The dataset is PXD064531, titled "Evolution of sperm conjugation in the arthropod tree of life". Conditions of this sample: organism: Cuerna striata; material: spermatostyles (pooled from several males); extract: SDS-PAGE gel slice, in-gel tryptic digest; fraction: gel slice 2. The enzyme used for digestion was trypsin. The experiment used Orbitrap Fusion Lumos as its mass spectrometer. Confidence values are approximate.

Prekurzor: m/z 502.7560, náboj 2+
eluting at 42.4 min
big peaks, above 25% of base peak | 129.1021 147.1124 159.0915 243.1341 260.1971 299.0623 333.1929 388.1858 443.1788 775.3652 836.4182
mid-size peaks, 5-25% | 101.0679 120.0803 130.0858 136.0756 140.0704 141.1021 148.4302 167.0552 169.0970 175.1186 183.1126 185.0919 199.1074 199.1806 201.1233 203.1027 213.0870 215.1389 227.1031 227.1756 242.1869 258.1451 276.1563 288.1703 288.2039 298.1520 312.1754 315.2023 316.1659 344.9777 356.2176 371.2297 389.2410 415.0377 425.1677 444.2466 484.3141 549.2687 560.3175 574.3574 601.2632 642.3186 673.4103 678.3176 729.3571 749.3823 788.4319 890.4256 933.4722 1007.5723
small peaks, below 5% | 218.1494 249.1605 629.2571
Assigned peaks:
| m/z | ion |
|---|---|
| 147.1124 | y1 +K |
| 276.1563 | y2 +E |
| 444.2466 | y4 +PA |
| 749.3823 | y7 +ASF |
| 836.4182 | y8 +S |
| 933.4722 | y9 +P |
| 169.0970 | b2 +AP |
| 729.3571 | b8 |
| 129.1021 | y1-H2O |
| 130.0858 | y1-NH3 |
| 258.1451 | y2-H2O |
| 141.1021 | a2 |
| 120.0803 | imm F |
Proposed sequence: APSASFPAEK
ID confidence: 0.99
Modifications: none
Theoretical neutral mass: 1003.4975 Da
Precursor error: -0.0 ppm
Matched intensity: 22%
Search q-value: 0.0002
Stretches of unproven order: A4-F6, P7-A8